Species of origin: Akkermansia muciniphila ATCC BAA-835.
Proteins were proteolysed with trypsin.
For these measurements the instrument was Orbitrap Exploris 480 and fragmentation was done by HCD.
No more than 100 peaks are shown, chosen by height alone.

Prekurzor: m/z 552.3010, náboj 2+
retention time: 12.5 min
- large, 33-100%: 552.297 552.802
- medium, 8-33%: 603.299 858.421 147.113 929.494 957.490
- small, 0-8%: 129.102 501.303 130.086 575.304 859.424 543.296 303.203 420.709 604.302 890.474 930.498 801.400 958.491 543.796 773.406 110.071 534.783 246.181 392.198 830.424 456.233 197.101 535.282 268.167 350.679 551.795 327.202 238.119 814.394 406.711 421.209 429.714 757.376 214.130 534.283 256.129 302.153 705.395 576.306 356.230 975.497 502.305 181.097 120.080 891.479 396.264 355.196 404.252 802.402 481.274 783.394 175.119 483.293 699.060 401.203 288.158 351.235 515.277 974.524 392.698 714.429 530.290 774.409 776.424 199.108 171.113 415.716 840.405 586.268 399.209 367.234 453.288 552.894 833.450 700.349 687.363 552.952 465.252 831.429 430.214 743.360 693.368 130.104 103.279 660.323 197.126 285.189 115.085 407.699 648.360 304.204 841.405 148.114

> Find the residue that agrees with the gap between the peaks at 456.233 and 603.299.
Delta = 147.066; match: phenylalanine (F) (residue mass 147.068).

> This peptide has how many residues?
The peptide is 12 residues long.

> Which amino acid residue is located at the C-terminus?
Lysine (K)

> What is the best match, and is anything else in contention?
1. GRGGAGFPTGVK [99%]

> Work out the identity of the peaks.
120.080 imm F
129.102 y1-H2O
130.086 y1-NH3
130.104 y1-H2O isotope
147.113 y1
148.114 y1 isotope
171.113 internal-PT-CO
181.097 internal-PT-H2O
197.101 b2-NH3
199.108 internal-PT
214.130 b2
238.119 internal-PTG-H2O
246.181 y2
256.129 internal-PTG
302.153 b7^2
303.203 y3
304.204 y3 isotope
350.679 b8^2
355.196 internal-PTGV
392.198 b9-H2O^2
392.698 b9-H2O^2 isotope
399.209 b5
401.203 b9^2
404.252 y4
420.709 b10-H2O^2
421.209 b10-H2O^2 isotope
429.714 b10^2
430.214 b10^2 isotope
456.233 b6
483.293 y5-H2O
501.303 y5
502.305 y5 isotope
515.277 y11-NH3^2
543.296 precursor-H2O^2
543.796 precursor-H2O^2 isotope
575.304 a7
576.306 a7 isotope
586.268 b7-NH3
603.299 b7
604.302 b7 isotope
700.349 b8
705.395 y7
773.406 a9
774.409 a9 isotope
776.424 y8
783.394 b9-H2O
801.400 b9
802.402 b9 isotope
830.424 a10
831.429 a10 isotope
833.450 y9
840.405 b10-H2O
841.405 b10-H2O isotope
858.421 b10
859.424 b10 isotope
890.474 y10
891.479 y10 isotope
929.494 a11
930.498 a11 isotope
957.490 b11
958.491 b11 isotope

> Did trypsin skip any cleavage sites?
Cleavage was missed after R2, for a total of 1.

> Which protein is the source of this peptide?
NADH dehydrogenase (Quinone) (Amuc_1612, B2ULY8), residues 66 to 77.